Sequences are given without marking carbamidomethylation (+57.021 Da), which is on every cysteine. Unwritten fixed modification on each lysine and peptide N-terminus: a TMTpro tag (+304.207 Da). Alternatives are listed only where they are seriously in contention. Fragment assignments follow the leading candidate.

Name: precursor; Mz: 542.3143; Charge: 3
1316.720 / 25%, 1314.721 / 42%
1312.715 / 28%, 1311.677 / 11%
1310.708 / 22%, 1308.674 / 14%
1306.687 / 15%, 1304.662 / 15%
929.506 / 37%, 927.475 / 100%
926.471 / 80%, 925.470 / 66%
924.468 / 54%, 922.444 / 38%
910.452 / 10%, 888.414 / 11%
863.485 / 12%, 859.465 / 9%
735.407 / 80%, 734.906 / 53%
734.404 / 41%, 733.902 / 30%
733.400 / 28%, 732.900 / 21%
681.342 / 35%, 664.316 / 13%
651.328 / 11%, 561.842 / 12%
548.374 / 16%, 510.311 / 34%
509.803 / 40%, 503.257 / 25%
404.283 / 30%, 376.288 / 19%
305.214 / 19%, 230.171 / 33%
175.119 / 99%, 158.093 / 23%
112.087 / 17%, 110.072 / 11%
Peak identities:
175.119	y1 +R
503.257	y4 +AQE
888.414	y7 +QQE
561.842	b4++
158.093	y1-NH3
112.087	imm(R-NH3)
305.214	cleaved tag
Sequences that fit:
* KQQEAQER, probability 90%
Modifications: only the fixed ones | Elemental formula: C56[13C]14H119N17[15N]4O22 | Precursor error: +1.3 ppm | Share of listed intensity explained: 16% | Bond coverage: 3 of 7 | Precursor neutral mass: 1623.921 Da | Order not fixed by the main ion series: Q2-E4, A5-E7

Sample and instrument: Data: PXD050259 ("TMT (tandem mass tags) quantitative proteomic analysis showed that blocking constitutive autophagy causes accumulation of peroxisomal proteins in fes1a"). The sample under study is from Arabidopsis thaliana. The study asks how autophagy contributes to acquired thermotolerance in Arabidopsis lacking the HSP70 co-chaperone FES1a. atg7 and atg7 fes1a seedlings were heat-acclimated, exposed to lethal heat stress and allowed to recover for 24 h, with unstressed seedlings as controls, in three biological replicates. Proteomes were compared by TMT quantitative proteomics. The digesting enzyme was trypsin. These are HCD spectra acquired on Q Exactive HF.